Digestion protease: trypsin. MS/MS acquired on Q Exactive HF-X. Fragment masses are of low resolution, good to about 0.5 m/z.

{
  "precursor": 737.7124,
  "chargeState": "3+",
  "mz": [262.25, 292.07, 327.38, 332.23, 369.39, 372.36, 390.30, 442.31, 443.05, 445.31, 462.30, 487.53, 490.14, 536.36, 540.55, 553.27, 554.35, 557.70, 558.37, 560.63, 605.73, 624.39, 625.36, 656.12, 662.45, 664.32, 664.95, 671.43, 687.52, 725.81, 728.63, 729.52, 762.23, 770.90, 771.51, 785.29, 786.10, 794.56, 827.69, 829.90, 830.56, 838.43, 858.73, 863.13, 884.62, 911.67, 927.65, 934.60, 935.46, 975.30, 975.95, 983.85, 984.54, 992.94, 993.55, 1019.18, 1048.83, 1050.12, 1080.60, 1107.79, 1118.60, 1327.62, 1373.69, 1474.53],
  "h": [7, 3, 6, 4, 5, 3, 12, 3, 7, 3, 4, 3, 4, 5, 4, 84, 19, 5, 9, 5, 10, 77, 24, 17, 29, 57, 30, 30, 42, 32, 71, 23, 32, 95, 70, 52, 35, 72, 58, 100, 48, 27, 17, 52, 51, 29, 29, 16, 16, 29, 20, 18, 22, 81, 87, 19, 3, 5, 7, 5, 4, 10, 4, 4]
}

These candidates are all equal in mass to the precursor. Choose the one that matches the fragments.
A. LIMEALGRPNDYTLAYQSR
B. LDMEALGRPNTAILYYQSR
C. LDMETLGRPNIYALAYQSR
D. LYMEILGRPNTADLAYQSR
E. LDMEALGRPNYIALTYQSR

A

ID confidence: high, 99%
Fragment assignments: 262.25 is y2, 369.39 is y6++, 372.36 is y3-H2O, 390.30 is y3, 443.05 is b8++, 487.53 is b4, 536.36 is y4-NH3, 553.27 is y4, 554.35 is y4 isotope, 558.37 is b5, 605.73 is b11++, 624.39 is y5, 625.36 is y5 isotope, 662.45 is y17+++, 664.32 is y11++, 671.43 is b6, 687.52 is b12++, 728.63 is b7, 729.52 is b7 isotope, 770.90 is y13++, 794.56 is b14++, 827.69 is y14++, 829.90 is b15++, 838.43 is y7, 863.13 is y15++, 884.62 is b8, 911.67 is b16++, 927.65 is y16++, 975.95 is b17++, 992.94 is y17++, 1019.18 is b18++, 1327.62 is y11, 1373.69 is b12